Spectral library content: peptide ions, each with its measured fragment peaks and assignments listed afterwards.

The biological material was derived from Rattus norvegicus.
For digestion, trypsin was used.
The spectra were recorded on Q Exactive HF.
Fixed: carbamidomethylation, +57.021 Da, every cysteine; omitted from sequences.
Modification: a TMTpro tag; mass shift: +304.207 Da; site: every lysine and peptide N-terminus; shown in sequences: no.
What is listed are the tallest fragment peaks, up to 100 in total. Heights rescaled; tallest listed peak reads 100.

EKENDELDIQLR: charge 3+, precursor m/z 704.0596
• (110.0712 5.03)
• (116.0706 1.23)
• (120.0808 1.38)
• (158.0923 2.65) [y1-NH3]
• (175.1189 14.51) [y1]
• (179.1696 1.42)
• (201.1232 1.30)
• (230.1701 7.28)
• (232.1768 2.56)
• (233.1802 5.34)
• (242.1499 1.28)
• (271.1758 1.80) [y2-NH3]
• (288.2030 1.81) [y2]
• (305.2144 6.05) [tag ion]
• (322.2407 2.21)
• (323.2249 10.64)
• (348.2203 3.35)
• (348.2565 1.28)
• (388.2887 1.94)
• (399.2350 1.26) [y3-NH3]
• (416.2615 2.60) [y3]
• (434.2569 4.59) [b1]
• (451.3199 4.01)
• (477.2625 1.57)
• (516.3719 2.11)
• (529.3456 34.64) [y4]
• (548.2980 2.22)
• (629.3732 2.15)
• (644.3732 3.26) [y5]
• (676.3578 2.81)
• (676.8702 1.36)
• (686.4164 4.02)
• (690.3754 2.82)
• (706.4243 1.54)
• (742.4589 1.77)
• (757.4575 6.18) [y6]
• (805.4003 1.92)
• (835.4661 2.33)
• (866.5581 1.36) [b2]
• (868.4877 1.53) [y7-H2O]
• (874.4214 2.91)
• (886.4993 18.74) [y7]
• (892.4316 2.06)
• (902.4875 2.94)
• (995.6018 2.84) [b3]
• (1001.5261 3.56) [y8]
• (1015.5725 2.39)
• (1064.5341 3.03)
• (1068.5641 2.38)
• (1068.9237 3.10)
• (1098.5414 1.57) [y9-NH3]
• (1109.6442 1.71) [b4]
• (1115.5693 5.89) [y9]
• (1129.6145 2.68)
• (1196.5898 1.28)
• (1216.6477 5.12)
• (1224.6716 9.33) [b5]
• (1244.6141 3.49) [y10]
• (1279.5555 1.28)
• (1353.7139 9.97) [b6]
• (1421.6899 6.52)
• (1424.7010 6.34)
• (1466.7991 2.81) [b7]
• (1517.7935 1.24)
• (1519.7915 3.71)
• (1538.7876 1.97)
• (1563.8003 1.51)
• (1581.8254 30.59) [b8]
• (1676.9148 5.41) [y11]
• (1694.9072 4.58) [b9]
• (1717.8552 2.53)
• (1723.8744 2.48)
• (1771.8667 4.46)
• (1778.8925 5.28)
• (1788.8892 16.09)
• (1796.9163 20.72)
• (1800.9159 1.99)
• (1805.9578 5.95)
• (1817.8844 3.09)
• (1822.9679 3.72) [b10]
• (1824.9091 3.49)
• (1861.9767 2.05)
• (1877.9905 3.16)
• (1880.9996 6.38)
• (1919.0009 2.91)
• (1932.0060 12.26)
• (1936.0176 10.56)
• (1950.0282 62.55)
• (1953.0381 100.00)
• (1980.0312 10.50)
• (2092.1433 5.99)
• (2111.1663 14.61)
• (2144.2373 1.42)
• (2874.5056 1.23)
• (2881.5388 1.91)
• (3038.6565 1.88)
• (3048.6321 2.15)
• (3178.7122 1.68)
• (3184.7305 1.39)
• (3195.7351 5.69)
Match probability: 0.99

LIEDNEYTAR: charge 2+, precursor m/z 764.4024
• (136.0756 4.19) [immonium Y]
• (158.0923 1.96) [y1-NH3]
• (175.1188 8.50) [y1]
• (229.1294 1.46) [y2-NH3]
• (230.1703 2.47)
• (233.1803 1.66)
• (246.1560 1.61) [y2]
• (305.2144 3.49) [tag ion]
• (330.1773 1.62) [y3-NH3]
• (347.2036 1.44) [y3]
• (390.3036 3.87) [a1]
• (418.2985 9.70) [b1]
• (493.2399 1.17) [y4-NH3]
• (510.2673 9.52) [y4]
• (531.3825 5.30) [b2]
• (639.3101 1.52) [y5]
• (660.4254 4.09) [b3]
• (736.3254 2.76) [y6-NH3]
• (753.3527 32.76) [y6]
• (755.8986 1.99)
• (775.4522 9.13) [b4]
• (851.3564 1.40) [y7-NH3]
• (868.3793 3.18) [y7]
• (869.3821 4.47)
• (889.4946 4.05) [b5]
• (991.5459 1.07)
• (997.4219 1.95) [y8]
• (998.4247 3.63)
• (1018.5377 9.14) [b6]
• (1111.5095 11.13)
• (1182.6044 2.15)
• (1224.5939 3.18)
• (1278.6045 1.26)
• (1296.6281 4.24)
• (1299.6383 3.19)
• (1307.6256 1.27)
• (1310.6392 1.20)
• (1323.6365 1.76)
• (1326.6465 3.23)
• (1350.6398 8.69)
• (1353.6504 11.79)
• (1367.6624 52.29)
• (1371.6749 82.81)
• (1379.6501 1.02)
• (1397.6643 9.28)
• (1484.7753 2.15)
• (1511.7760 1.25)
• (1528.7992 100.00)
Match probability: 0.90
Next best: IIEDNEYTAR	0.05